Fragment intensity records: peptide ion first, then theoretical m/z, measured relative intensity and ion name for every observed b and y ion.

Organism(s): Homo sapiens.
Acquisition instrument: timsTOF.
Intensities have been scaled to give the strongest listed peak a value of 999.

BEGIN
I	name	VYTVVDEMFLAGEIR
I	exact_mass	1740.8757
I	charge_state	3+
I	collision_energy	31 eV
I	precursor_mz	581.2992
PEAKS
288.203, 571 y2
417.246, 642 y3
474.267, 446 y4
545.304, 369 y5
658.388, 999 y6
806.393, 208 b7
1065.540, 196 y9
END

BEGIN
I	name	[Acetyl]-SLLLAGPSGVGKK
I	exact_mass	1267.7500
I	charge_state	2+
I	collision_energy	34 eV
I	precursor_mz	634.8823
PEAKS
243.134, 108 b2
356.218, 186 b3
469.302, 202 b4
575.351, 99 y6
597.361, 107 b6
672.404, 999 y7
694.413, 129 b7
781.445, 71 b8
800.462, 488 y9
913.547, 231 y10
1026.631, 57 y11
1139.715, 48 y12
END

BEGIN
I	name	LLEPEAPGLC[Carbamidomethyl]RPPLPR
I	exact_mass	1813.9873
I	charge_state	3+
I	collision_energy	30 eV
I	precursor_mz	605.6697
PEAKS
227.175, 464 b2
356.218, 294 b3
533.303, 764 y9++
579.361, 452 y5
581.829, 764 y10++
582.313, 652 b5
617.348, 999 y11++
653.350, 306 b6
681.869, 764 y12++
730.396, 864 y13++
794.917, 829 y14++
807.425, 470 b8
851.459, 523 y15++
1008.577, 200 y8
END

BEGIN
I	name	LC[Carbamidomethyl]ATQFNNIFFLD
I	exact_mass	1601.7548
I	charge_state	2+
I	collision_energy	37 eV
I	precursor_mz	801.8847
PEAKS
247.129, 532 y2
274.122, 753 b2
394.197, 426 y3
541.266, 483 y4
574.265, 794 b5
721.334, 467 b6
835.377, 418 b7
949.420, 524 b8
1062.504, 999 b9
1209.572, 696 b10
1356.641, 328 b11
END

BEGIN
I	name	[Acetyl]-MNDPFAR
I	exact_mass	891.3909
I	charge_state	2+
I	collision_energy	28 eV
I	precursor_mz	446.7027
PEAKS
246.156, 744 y2
393.224, 999 y3
490.277, 700 y4
500.181, 401 b4
647.249, 722 b5
718.286, 948 b6
END

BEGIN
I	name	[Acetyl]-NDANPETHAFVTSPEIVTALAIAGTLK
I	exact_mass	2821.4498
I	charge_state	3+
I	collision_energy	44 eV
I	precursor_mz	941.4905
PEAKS
272.088, 459 b2
343.125, 622 b3
418.266, 672 y4
457.168, 339 b4
489.303, 766 y5
496.707, 509 b9++
602.387, 314 y6
619.775, 748 b11++
673.424, 597 y7
698.924, 295 y14++
713.815, 383 b13++
786.508, 999 y8
826.863, 390 b15++
857.545, 509 y9
883.405, 591 b16++
921.370, 490 b8
932.939, 584 b17++
958.593, 195 y10
992.407, 245 b9
1020.080, 603 y20++
1057.662, 364 y11
1139.475, 446 b10
1170.746, 396 y12
1183.652, 333 y23++
1238.544, 396 b11
1240.673, 390 y24++
1299.788, 603 y13
1339.591, 207 b12
1396.841, 471 y14
1426.623, 283 b13
END

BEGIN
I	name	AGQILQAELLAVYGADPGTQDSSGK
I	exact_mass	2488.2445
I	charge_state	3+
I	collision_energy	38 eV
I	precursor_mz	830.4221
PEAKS
257.124, 381 b3
291.166, 400 y3
370.208, 442 b4
378.198, 324 y4
438.707, 519 y9++
483.293, 255 b5
493.225, 233 y5
496.220, 576 y10++
560.249, 446 y12++
611.351, 576 b6
621.284, 381 y6
641.781, 297 y13++
682.388, 122 b7
691.315, 202 y14++
722.332, 156 y7
726.834, 305 y15++
779.353, 175 y8
811.431, 263 b8
876.406, 999 y9
924.515, 294 b9
991.433, 263 y10
1003.987, 248 y20++
1037.599, 602 b10
1060.529, 309 y21++
1062.470, 336 y11
1108.636, 217 b11
1119.491, 236 y12
1207.704, 214 b12
1282.555, 259 y13
1381.623, 183 y14
1452.660, 553 y15
END

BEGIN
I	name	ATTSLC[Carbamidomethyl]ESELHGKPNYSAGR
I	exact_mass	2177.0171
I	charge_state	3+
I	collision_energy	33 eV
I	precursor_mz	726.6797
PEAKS
708.355, 720 y13++
764.369, 550 y7
772.876, 418 y14++
852.892, 302 y15++
909.434, 565 y16++
952.950, 999 y17++
1003.473, 627 y18++
END

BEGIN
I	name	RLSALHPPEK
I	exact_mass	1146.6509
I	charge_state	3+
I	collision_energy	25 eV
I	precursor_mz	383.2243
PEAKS
357.224, 534 b3
373.208, 406 y3
388.232, 890 b7++
428.262, 574 b4
470.261, 851 y4
541.346, 692 b5
678.405, 999 b6
991.557, 247 y9
END

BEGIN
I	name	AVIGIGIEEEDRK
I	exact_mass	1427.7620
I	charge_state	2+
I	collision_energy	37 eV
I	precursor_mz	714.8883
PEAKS
303.214, 421 y2
341.218, 999 b4
418.241, 344 y3
454.302, 421 b5
511.324, 612 b6
624.408, 276 b7
676.326, 570 y5
753.451, 425 b8
805.369, 859 y6
882.493, 285 b9
918.453, 319 y7
975.474, 404 y8
1088.558, 264 y9
1126.563, 442 b11
1145.580, 888 y10
1258.664, 264 y11
END

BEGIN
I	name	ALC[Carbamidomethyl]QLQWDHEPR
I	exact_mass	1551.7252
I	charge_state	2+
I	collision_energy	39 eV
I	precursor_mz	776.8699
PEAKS
345.159, 846 b3
401.214, 594 y3
473.218, 585 b4
538.273, 585 y4
586.302, 945 b5
653.300, 999 y5
714.360, 540 b6
839.379, 477 y6
900.440, 792 b7
967.438, 603 y7
1015.467, 657 b8
1080.522, 711 y8
1152.526, 369 b9
1208.581, 495 y9
1281.568, 522 b10
END

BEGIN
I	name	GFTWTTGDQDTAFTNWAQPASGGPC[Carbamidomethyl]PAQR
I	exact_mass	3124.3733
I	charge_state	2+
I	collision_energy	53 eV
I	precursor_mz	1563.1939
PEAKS
694.320, 999 b6
785.372, 685 y7
1097.516, 913 y11
1281.538, 504 b12
1296.611, 752 y13
1596.734, 704 y15
END